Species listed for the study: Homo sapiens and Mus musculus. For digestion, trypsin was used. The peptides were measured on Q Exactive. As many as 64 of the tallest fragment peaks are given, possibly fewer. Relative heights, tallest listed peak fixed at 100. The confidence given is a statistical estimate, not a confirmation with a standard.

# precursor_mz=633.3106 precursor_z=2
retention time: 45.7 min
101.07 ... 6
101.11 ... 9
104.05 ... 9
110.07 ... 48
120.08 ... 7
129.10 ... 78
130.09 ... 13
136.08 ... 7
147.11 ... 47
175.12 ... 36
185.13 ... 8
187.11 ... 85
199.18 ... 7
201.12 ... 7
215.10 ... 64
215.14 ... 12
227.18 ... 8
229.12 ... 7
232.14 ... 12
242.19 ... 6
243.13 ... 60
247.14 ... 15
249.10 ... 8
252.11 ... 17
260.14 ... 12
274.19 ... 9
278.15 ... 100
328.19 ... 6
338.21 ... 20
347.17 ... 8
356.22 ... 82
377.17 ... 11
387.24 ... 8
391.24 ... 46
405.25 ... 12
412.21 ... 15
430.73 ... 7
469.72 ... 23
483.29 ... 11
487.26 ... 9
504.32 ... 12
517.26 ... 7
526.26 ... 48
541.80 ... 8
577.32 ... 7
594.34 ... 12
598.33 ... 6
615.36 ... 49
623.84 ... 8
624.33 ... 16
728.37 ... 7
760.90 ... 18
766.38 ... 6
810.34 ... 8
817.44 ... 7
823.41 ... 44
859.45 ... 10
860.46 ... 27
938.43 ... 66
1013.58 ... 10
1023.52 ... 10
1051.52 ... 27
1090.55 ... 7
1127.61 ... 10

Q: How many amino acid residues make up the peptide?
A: Length: 11 residues.

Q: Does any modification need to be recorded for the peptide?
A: No, none.

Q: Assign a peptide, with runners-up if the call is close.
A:
1. DVIDGGDQYRK - very strong, 99%

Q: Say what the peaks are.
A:
101.07: imm. Q
101.11: imm. K
129.10: y1-H2O+
130.09: y1-NH3+
136.08: imm. Y
147.11: y1+
187.11: a2+
215.10: b2+
328.19: b3+
412.21: y7++
469.72: y8++
517.26: y9-H2O++
526.26: y9++
594.34: y4+
766.38: y6+
823.41: y7+
938.43: y8+
1051.52: y9+

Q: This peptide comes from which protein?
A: Mitochondrial ribonuclease P catalytic subunit (PRORP, O15091, Homo sapiens), residues 375 to 385.

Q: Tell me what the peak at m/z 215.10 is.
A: The signal at m/z 215.10 is annotated b2+: the first 2 residues (DV), charge 1+.

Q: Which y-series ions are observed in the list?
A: y1, y4, y6, y7, y8 and y9.

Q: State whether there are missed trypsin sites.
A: Yes: after R10 (1 in all).